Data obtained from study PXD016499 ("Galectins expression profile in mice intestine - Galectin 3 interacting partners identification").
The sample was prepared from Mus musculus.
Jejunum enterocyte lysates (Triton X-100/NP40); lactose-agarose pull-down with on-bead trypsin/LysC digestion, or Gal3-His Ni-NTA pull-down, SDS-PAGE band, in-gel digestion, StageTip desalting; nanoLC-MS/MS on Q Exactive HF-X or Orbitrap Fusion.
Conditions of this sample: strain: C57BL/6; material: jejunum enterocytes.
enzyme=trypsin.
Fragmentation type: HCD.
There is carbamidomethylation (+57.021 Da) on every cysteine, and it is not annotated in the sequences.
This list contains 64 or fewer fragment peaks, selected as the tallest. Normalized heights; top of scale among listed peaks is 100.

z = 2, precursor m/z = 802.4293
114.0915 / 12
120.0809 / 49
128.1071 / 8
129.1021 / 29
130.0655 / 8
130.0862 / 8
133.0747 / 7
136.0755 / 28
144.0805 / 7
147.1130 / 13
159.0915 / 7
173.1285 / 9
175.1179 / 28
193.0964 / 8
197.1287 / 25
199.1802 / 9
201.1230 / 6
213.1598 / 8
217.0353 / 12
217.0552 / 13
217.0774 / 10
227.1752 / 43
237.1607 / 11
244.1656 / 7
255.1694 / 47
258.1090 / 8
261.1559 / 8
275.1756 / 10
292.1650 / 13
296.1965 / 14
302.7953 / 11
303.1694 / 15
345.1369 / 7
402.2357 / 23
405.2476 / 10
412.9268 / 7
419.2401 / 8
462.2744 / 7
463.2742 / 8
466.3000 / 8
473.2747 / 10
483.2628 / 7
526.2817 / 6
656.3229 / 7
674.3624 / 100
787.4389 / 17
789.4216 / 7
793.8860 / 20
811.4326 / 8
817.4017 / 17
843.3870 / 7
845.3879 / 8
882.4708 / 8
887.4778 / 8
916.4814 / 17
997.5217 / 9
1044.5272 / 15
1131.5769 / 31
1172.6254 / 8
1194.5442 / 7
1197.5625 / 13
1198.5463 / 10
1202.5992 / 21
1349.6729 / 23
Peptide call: (ac)-VLFASQEIPASPFR (0.80) or none of these (0.20)
Measured neutral mass: 1602.844 Da
Annotation: y1 175.1179 | y3 419.2401 | y6 674.3624 | y7 787.4389 | y8 916.4814 | y9 1044.5272 | y10 1131.5769 | y11 1202.5992 | y12 1349.6729 | b2 255.1694 | b3 402.2357 | b4 473.2747 | b7 817.4017 | b2-H2O 237.1607 | a1 114.0915 | a2 227.1752 | QE internal 258.1090 | LF internal 261.1559 | SQE internal 345.1369 | imm(F) 120.0809